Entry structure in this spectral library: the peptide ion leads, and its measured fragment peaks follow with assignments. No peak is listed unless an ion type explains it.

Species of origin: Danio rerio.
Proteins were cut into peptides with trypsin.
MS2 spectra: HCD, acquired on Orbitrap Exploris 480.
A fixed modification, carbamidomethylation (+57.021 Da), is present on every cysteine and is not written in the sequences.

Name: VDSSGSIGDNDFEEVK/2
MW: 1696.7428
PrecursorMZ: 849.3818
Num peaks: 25
147.113 13 y1
187.108 10 a2
203.068 5 int DS
214.083 7 int SSG-H2O
215.103 30 b2
232.095 5 int SSG
246.183 12 y2
284.128 5 b3-H2O
302.136 12 b3
319.128 5 int SSGS
357.216 6 y3-H2O
375.226 8 y3
428.177 5 b5-H2O
504.269 7 y4
515.209 12 b6-H2O
533.214 6 b6
651.341 13 y5
880.402 14 y7
995.434 16 y8
1052.455 100 y9
1165.538 33 y10
1252.570 20 y11
1309.593 24 y12
1396.622 10 y13
1483.664 9 y14
Reliability: very high, 99%

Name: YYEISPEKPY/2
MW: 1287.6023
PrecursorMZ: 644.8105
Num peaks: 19
136.076 100 immonium Y
157.098 5 int SP-CO
173.128 6 int IS-CO
185.094 7 int SP
201.123 11 int IS
227.102 17 int PE
279.134 30 y2
293.115 12 int YE
299.139 90 a2
314.135 14 int SPE
327.133 41 b2
355.198 48 int PEK
407.228 14 y3
442.231 26 int SPEK
456.181 24 b3
633.327 19 y5
720.355 22 y6
833.443 12 y7
962.487 14 y8
Reliability: very high, 99%

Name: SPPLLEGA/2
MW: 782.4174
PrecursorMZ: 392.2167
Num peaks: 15
147.077 100 y2
157.097 28 a2
185.092 24 b2
258.109 11 y3-H2O
264.135 11 b3-H2O
282.146 20 b3
308.198 9 int PPL
367.236 12 a4
395.230 44 b4
421.282 13 int PPLL
490.302 9 b5-H2O
508.318 32 b5
550.327 17 int PPLLE
619.346 9 b6-H2O
637.355 10 b6
Reliability: very high, 98%